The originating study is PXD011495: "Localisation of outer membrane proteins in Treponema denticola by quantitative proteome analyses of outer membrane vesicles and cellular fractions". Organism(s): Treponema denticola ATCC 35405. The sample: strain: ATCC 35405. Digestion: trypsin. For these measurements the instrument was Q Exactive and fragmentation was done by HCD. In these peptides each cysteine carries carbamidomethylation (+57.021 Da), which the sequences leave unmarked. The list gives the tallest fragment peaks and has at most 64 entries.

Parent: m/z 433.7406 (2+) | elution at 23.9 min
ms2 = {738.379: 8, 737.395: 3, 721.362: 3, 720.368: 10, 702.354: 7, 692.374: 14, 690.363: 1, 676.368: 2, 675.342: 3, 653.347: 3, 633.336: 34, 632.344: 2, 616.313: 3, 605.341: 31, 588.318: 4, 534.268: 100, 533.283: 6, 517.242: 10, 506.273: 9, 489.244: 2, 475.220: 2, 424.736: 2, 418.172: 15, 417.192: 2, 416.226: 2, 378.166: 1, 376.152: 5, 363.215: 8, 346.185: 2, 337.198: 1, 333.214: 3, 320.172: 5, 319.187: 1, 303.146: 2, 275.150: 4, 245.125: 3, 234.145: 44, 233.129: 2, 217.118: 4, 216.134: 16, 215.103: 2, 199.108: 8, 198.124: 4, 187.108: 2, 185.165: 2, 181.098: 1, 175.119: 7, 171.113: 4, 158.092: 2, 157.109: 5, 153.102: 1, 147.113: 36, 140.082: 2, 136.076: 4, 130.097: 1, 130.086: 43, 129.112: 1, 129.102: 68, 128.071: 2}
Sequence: RYDVVSK (fairly confident)
Mods: none | Formula: C38H63N11O12 | Calculated mass: 865.4658 Da | Intensity explained: 82% | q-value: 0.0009 | Source protein: Cytoplasmic filament protein A (cfpA, Q73PF7)
Annotated peaks: 147.113 = y1 | 234.145 = y2 | 333.214 = y3 | 320.172 = b2 | 534.268 = b4 | 633.336 = b5 | 720.368 = b6 | 129.102 = y1-H2O | 130.086 = y1-NH3 | 216.134 = y2-H2O | 217.118 = y2-NH3 | 303.146 = b2-NH3 | 417.192 = b3-H2O | 418.172 = b3-NH3 | 517.242 = b4-NH3 | 616.313 = b5-NH3 | 702.354 = b6-H2O | 129.112 = a1 | 506.273 = a4 | 605.341 = a5 | 692.374 = a6 | 424.736 = p-H2O^2 | 187.108 = internal VS | 215.103 = internal DV | 378.166 = internal YDV | 136.076 = imm(Y)